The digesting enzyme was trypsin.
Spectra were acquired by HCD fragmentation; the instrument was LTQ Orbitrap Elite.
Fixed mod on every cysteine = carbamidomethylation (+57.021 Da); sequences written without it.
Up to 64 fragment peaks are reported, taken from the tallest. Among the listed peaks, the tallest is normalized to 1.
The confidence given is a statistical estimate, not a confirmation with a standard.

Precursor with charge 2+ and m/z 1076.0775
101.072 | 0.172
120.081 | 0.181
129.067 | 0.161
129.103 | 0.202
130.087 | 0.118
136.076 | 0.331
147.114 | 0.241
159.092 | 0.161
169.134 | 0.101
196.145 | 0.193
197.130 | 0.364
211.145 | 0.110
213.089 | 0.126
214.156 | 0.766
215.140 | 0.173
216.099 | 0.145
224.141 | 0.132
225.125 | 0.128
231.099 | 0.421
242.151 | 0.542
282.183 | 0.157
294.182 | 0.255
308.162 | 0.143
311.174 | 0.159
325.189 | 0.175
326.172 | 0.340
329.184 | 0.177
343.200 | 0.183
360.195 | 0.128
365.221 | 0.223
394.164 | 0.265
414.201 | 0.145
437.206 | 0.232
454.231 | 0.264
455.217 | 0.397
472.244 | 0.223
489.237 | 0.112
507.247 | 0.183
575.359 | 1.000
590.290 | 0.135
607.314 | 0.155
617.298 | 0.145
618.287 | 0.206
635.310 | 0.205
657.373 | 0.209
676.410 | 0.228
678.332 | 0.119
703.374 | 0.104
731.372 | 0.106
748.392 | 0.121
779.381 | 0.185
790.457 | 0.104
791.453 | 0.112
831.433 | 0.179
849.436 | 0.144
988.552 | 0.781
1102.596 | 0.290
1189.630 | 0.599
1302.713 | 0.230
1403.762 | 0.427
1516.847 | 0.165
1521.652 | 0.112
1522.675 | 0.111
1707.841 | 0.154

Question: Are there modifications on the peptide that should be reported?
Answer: No.

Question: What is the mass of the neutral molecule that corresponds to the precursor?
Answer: M = (m/z − 1.00728) × 2 = 2150.140 Da.

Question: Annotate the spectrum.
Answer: {"y5": 575.359, "y9": 988.552, "a2": 214.156, "y11": 1189.630, "b2": 242.151, "y13": 1403.762, "internal-TE": 231.099, "b4-NH3": 455.217, "internal-IT-H2O": 197.130, "b3-NH3": 326.172, "Imm-Y": 136.076, "y10": 1102.596, "internal-TEY": 394.164, "b4-H2O": 454.231, "y2": 294.182, "y1": 147.114, "y12": 1302.713, "y6": 676.410, "b4": 472.244, "y3": 365.221, "b5-NH3": 618.287, "b5": 635.310, "y1-H2O": 129.103, "internal-ITEY": 507.247, "b3": 343.200, "Imm-F": 120.081, "b7-H2O": 831.433, "b3-H2O": 325.189, "internal-IT": 215.140, "a1": 101.072, "y14": 1516.847, "internal-PLA": 282.183, "a5": 607.314, "b5-H2O": 617.298, "internal-TN": 216.099, "internal-PTNT": 414.201, "b7": 849.436, "b2-H2O": 224.141, "b2-NH3": 225.125, "internal-TE-H2O": 213.089, "b6": 748.392, "y1-NH3": 130.087, "internal-PL": 211.145, "b6-NH3": 731.372, "y7": 790.457}

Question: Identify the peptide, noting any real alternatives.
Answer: QITEYLTLSNPTNTPLAFK
Estimated probability: 99%
Competing matches: nothing close

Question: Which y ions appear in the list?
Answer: y1, y2, y3, y5, y6, y7, y9, y10, y11, y12, y13 and y14.